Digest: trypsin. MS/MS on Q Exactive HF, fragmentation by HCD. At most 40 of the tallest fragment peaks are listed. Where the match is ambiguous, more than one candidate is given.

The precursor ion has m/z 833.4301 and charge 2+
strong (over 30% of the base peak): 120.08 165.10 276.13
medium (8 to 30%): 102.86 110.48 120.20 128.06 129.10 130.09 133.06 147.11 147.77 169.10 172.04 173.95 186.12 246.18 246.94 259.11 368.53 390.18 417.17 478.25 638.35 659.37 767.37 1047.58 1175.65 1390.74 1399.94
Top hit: FQNTQFQIANLDVK [almost certain]
Elemental formula: C75H116N20O23
Calculated monoisotopic mass: 1664.8522 Da
Matched intensity: 51%
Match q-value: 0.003
Cleavage: one end was not made by the enzyme
Order not fixed by the main ion series: F1-Q2, F6-I8, A9-D12
Peak assignments: 120.08 (F immonium), 129.10 (y1-H2O), 130.09 (y1-NH3), 147.11 (y1), 246.18 (y2), 259.11 (b2-NH3), 276.13 (b2), 390.18 (b3), 659.37 (y6), 1047.58 (y9), 1175.65 (y10), 1390.74 (y12)